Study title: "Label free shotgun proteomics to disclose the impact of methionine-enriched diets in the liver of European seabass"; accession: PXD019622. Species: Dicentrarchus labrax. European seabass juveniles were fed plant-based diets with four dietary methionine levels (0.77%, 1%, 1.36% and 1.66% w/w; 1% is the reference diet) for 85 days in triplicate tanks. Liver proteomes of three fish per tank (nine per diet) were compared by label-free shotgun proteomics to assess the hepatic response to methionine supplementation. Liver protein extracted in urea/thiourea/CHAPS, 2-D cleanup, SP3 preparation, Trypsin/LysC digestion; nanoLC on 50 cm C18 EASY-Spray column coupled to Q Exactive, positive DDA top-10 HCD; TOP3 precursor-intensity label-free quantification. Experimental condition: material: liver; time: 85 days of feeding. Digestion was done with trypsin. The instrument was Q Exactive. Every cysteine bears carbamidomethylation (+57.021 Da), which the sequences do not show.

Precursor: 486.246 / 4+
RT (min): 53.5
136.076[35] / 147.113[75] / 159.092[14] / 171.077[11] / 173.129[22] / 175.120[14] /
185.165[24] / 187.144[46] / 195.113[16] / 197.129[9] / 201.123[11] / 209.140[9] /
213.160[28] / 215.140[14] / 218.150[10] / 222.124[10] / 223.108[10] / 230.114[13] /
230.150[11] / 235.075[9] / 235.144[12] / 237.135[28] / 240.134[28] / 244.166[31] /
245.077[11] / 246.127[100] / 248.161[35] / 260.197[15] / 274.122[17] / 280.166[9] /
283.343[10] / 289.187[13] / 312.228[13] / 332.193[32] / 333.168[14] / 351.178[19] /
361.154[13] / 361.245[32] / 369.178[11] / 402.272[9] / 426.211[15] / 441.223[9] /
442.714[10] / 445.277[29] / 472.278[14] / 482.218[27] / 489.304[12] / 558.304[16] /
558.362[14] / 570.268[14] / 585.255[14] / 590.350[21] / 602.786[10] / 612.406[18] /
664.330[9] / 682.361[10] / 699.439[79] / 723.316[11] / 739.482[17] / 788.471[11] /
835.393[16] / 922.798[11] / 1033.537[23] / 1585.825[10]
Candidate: (pyro)-QKETDHLKEEMTQITK
Assignment confidence: near certain
Formula: C82H136N22O30S
Explained intensity: 24%
Bond coverage: 9 of 15
Observed mass: 1940.955 Da
Fragment matches: y1 147.113, y2 248.161, y3 361.245, b2 240.134, y5 590.350, b7 835.393, y4-NH3 472.278, b5 585.255, int(MTQ) 361.154, y4 489.304, b3 369.178, y2-H2O 230.150, b2-H2O 222.124, b2-NH3 223.108